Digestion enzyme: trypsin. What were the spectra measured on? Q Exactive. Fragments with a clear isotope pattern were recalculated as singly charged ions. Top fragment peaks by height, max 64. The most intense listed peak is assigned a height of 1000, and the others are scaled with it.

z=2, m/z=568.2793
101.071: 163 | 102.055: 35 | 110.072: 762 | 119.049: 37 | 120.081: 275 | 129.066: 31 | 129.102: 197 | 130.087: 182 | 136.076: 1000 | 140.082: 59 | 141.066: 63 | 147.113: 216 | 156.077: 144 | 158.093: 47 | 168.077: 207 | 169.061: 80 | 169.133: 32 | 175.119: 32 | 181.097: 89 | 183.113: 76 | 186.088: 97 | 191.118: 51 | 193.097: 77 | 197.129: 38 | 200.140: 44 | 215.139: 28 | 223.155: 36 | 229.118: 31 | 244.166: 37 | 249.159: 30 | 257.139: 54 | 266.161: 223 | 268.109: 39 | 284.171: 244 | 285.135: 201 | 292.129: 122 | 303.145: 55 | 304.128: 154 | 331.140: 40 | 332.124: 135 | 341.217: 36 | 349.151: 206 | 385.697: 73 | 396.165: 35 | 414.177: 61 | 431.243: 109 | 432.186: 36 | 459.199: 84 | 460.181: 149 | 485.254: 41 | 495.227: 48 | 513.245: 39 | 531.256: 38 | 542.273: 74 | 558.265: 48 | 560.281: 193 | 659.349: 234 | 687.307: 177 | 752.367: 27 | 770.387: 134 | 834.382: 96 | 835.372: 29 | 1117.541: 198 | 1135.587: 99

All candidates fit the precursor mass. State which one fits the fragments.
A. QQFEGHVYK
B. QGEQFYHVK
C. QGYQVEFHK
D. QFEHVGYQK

C (QGYQVEFHK).

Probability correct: 99%
Matched peaks: {"136.076": "immonium Y", "110.072": "immonium H", "120.081": "immonium F", "284.171": "y2", "659.349": "y5", "266.161": "y2-H2O", "147.113": "y1", "168.077": "b2-H2O", "349.151": "b3", "285.135": "FH internal", "129.102": "y1-H2O", "560.281": "y4", "130.087": "y1-NH3", "687.307": "b6-H2O", "101.071": "a1", "460.181": "b4-NH3", "332.124": "b3-NH3", "770.387": "y6-NH3", "292.129": "YQ internal", "431.243": "y3", "186.088": "b2", "834.382": "b7-H2O", "459.199": "b4-H2O", "169.061": "b2-NH3", "542.273": "y4-H2O", "385.697": "y6-NH3 2+", "414.177": "EFH internal", "257.139": "FH-CO internal", "495.227": "b8 2+", "558.265": "b5-H2O", "158.093": "a2", "331.140": "b3-H2O", "513.245": "VEFH internal", "102.055": "immonium E", "396.165": "EFH-H2O internal", "229.118": "VE internal", "835.372": "b7-NH3"}